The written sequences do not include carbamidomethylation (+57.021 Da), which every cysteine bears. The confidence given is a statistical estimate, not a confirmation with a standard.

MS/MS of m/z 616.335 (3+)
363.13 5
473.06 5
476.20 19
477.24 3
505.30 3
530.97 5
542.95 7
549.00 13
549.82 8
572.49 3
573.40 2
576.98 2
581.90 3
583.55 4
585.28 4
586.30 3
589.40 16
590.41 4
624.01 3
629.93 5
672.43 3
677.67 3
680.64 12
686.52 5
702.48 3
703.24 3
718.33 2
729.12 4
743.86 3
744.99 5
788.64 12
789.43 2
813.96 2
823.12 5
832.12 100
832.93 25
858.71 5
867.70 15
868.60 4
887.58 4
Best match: LASSELWDDKLLLSTR
Chance of being right: 99%
PTMs: none | Calculated mass: 1845.9836 Da | Explained intensity: 66% | Bonds covered: 11 of 15 | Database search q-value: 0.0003 | Taxon: Trypanosoma cruzi | Neutral mass: 1845.983 Da
Fragment matches: 363.13 (y3), 476.20 (y4), 589.40 (y5), 702.48 (y6), 530.97 (y9++), 624.01 (y10++), 680.64 (y11++), 744.99 (y12++), 788.64 (y13++), 832.12 (y14++), 867.70 (y15++), 629.93 (b11++), 549.00 (y14-H2O+++), 477.24 (y4 M+1), 590.41 (y5 M+1)

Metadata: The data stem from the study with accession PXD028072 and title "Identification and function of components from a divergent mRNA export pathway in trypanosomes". The specimen is from Trypanosoma cruzi Dm28c. Experimental condition: strain: Dm28c; treatment: pull-down bait TcSub2. The sample was digested using trypsin. Acquisition instrument: LTQ Orbitrap XL ETD. Low-resolution MS/MS; allow 0.5 m/z on fragment masses.